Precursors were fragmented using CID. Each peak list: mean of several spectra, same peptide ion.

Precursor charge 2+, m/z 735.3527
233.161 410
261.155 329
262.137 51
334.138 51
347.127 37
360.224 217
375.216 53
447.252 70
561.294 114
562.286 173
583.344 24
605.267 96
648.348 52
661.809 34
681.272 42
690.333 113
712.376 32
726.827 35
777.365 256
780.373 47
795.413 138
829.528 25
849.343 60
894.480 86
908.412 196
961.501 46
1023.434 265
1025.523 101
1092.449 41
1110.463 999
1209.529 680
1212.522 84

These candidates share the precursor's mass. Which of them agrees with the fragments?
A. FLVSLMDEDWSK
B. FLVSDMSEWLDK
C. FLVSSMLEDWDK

Option B. Matched b and y ions: 8 for A, 15 for B and 9 for C.

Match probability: 99%
Fragment ions: 262.14 -> y(2), 375.22 -> y(3), 561.29 -> y(4), 690.33 -> y(5), 777.37 -> y(6), 908.41 -> y(7), 1023.43 -> y(8), 1110.46 -> y(9), 1209.53 -> y(10), 605.27 -> y(10)²⁺, 661.81 -> y(11)²⁺, 261.16 -> b(2), 360.22 -> b(3), 447.25 -> b(4), 562.29 -> b(5), 1092.45 -> y(9)-H2O, 233.16 -> a(2), 726.83 -> p-NH3²⁺